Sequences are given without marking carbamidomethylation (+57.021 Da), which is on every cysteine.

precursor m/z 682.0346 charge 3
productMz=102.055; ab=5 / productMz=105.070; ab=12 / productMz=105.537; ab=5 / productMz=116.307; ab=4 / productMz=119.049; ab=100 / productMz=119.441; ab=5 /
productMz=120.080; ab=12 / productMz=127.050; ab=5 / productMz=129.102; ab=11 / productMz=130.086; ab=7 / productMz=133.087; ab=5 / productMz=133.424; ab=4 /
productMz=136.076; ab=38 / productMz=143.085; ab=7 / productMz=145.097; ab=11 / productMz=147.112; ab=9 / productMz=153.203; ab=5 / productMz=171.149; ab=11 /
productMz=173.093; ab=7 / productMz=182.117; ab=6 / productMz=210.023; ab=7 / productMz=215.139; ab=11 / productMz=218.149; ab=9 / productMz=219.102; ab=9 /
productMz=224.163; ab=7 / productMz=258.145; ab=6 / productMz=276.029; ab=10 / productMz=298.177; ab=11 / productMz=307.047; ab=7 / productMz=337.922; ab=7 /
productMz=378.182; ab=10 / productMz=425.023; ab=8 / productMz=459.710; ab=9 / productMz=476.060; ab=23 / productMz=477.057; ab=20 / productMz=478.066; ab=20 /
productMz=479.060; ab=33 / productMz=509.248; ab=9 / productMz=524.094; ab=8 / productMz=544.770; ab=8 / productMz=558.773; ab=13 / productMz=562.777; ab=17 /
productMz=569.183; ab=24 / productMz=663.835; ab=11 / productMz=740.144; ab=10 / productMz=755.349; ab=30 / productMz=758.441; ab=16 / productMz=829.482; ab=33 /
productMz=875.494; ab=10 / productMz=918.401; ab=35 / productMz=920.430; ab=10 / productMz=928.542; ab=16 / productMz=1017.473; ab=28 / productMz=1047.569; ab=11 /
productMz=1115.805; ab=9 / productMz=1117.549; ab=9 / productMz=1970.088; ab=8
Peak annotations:
m/z 136.076: Imm-Y
m/z 918.401: b8
m/z 829.482: y8
m/z 755.349: b7
m/z 1017.473: b9
m/z 928.542: y9
m/z 758.441: y7
m/z 558.773: b10++
m/z 120.080: Imm-F
m/z 129.102: y1-H2O
m/z 378.182: b7++
m/z 459.710: b8++
m/z 218.149: y2
m/z 147.112: y1
m/z 509.248: b9++
m/z 130.086: y1-NH3
m/z 102.055: Imm-E
Putative IDs: {"HFEVNAGYVVVAALNELAK": "90%"}
Modifications: none; Molecular formula: C94H146N24O27; Calculated mass: 2043.0789 Da; Error: +1.5 ppm; From protein: Pyruvate dehydrogenase E1 component (VC_2414, Q9KPF4); Species: Vibrio cholerae; Observed mass: 2043.082 Da

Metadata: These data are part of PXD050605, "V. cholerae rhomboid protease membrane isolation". The sample originates from Vibrio cholerae O1 biovar El Tor str. N16961. Conditions of this sample: strain: N16961; material: membrane fraction; fraction: gel band 10. The protein sample was treated with trypsin for digestion. Measurements were performed with Orbitrap Fusion Lumos as the instrument.